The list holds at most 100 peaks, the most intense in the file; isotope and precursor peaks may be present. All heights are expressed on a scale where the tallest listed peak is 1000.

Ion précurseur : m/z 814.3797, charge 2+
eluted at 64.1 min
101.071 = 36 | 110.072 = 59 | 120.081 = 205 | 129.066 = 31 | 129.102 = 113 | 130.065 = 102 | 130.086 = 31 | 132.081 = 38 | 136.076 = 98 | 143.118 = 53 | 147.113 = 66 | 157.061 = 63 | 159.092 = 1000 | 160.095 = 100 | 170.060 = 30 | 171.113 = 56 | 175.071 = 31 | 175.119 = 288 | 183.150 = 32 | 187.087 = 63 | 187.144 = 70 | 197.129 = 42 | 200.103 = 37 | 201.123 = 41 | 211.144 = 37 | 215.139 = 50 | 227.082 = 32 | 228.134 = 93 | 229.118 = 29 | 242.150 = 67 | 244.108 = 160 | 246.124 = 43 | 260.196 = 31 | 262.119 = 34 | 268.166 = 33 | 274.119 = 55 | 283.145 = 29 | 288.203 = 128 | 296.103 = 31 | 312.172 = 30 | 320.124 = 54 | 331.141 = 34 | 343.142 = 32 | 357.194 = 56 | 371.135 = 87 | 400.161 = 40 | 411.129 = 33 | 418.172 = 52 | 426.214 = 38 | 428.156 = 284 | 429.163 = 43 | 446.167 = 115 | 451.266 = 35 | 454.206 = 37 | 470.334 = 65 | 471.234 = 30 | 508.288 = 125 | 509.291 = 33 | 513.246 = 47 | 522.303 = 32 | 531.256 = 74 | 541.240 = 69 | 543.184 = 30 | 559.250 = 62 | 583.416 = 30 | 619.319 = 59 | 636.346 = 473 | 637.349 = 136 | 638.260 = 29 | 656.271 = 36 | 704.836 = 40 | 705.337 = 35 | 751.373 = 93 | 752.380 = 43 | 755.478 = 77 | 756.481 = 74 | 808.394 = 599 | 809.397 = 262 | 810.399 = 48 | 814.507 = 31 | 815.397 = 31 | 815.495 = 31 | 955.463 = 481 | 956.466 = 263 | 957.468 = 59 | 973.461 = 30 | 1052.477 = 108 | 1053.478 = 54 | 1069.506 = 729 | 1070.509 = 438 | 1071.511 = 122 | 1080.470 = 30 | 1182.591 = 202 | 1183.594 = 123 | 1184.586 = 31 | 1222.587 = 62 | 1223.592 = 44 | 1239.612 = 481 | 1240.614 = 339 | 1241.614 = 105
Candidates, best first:
1. N[Deamidated]SWGLNFGDQGYIR | firm
Modifications: deamidation on N1 | Chemical formula: C73H102N20O23 | Monoisotopic mass: 1626.7427 Da | Intensity explained: 82% | Bonds covered: 11 of 13 | Protein: Cathepsin S (Ctss, O70370) | Taxon: Mus musculus | Order not shown by the fragments: N1-W3
Fragment matches: imm. Q = 101.071, imm. F = 120.081, imm. Y = 136.076, internal GL-CO = 143.118, imm. W = 159.092, imm. W isotope = 160.095, internal GL = 171.113, a(2) = 175.071, y(1) = 175.119, internal LN = 228.134, internal WG = 244.108, internal SW-CO = 246.124, internal NF = 262.119, internal SW = 274.119, y(2) = 288.203, internal FGD = 320.124, internal SWG = 331.141, internal WGL = 357.194, b(3)-H2O = 371.135, a(4) = 418.172, b(4)-H2O = 428.156, b(4)-H2O isotope = 429.163, b(4) = 446.167, y(3) = 451.266, internal WGLN = 471.234, y(4) = 508.288, y(4) isotope = 509.291, a(5) = 531.256, b(5)-H2O = 541.240, b(5) = 559.250, y(5)-NH3 = 619.319, y(5) = 636.346, y(5) isotope = 637.349, b(6)-NH3 = 656.271, y(12)-NH3++ = 704.836, y(12)-NH3++ isotope = 705.337, y(6) = 751.373, y(6) isotope = 752.380, y(7) = 808.394, y(7) isotope = 809.397, y(7) 2nd isotope = 810.399, y(8) = 955.463, y(8) isotope = 956.466, y(8) 2nd isotope = 957.468, y(9)-NH3 = 1052.477, y(9)-NH3 isotope = 1053.478, y(9) = 1069.506, y(9) isotope = 1070.509, y(9) 2nd isotope = 1071.511, y(10) = 1182.591, y(10) isotope = 1183.594, y(11)-NH3 = 1222.587, y(11)-NH3 isotope = 1223.592, y(11) = 1239.612, y(11) isotope = 1240.614, y(11) 2nd isotope = 1241.614

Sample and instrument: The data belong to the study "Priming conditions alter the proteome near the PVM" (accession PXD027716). The sample under study is from Mus musculus. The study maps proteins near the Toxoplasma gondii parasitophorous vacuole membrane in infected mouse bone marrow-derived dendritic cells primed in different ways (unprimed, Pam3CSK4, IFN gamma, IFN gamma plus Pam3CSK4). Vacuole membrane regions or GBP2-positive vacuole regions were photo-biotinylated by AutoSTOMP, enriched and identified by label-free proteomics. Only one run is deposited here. Conditions of this sample: strain: T. gondii ME49 expressing GFP and luciferase; material: bone marrow-derived dendritic cells; treatment: Toxoplasma gondii infection; time: 2 h post-infection. Proteins were subjected to digestion with trypsin. Spectra from Q Exactive HF, fragmentation method HCD.